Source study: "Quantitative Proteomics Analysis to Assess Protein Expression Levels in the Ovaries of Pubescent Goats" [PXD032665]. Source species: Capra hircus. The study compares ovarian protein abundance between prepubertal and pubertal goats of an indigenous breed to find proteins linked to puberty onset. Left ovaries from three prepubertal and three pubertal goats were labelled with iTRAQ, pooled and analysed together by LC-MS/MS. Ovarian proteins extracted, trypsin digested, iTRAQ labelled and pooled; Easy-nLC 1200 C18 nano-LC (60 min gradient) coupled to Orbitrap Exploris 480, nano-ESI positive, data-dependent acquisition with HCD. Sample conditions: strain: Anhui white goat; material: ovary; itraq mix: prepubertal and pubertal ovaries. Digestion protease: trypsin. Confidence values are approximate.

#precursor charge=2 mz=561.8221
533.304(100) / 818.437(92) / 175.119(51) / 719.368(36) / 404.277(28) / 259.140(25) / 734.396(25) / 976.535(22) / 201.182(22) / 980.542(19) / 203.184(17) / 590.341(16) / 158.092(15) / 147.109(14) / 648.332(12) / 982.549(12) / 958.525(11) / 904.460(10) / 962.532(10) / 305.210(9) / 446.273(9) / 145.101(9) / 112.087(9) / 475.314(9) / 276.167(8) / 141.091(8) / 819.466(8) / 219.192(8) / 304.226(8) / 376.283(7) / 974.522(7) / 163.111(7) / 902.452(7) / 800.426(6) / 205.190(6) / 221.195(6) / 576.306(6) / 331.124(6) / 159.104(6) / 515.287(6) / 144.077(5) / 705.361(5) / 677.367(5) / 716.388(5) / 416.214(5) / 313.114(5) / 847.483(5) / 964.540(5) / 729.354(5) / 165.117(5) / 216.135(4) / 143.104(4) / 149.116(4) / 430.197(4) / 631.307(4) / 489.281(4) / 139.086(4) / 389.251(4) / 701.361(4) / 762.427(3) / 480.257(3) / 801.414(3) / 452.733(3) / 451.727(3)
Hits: {"(itraq8)-LESQVSR": 0.90}
PTMs: an iTRAQ 8-plex tag on the N-terminus; Theoretical neutral mass: 1121.6347 Da; Error: -4.5 ppm; Precursor neutral mass: 1121.630 Da; Order not fixed by the main ion series: V5-S6
Fragment annotation: 175.119 = y1; 158.092 = y1-NH3; 305.210 = whole tag; 112.087 = R-NH3 immonium; 576.306 = y5; 705.361 = y6; 489.281 = y4; 762.427 = b4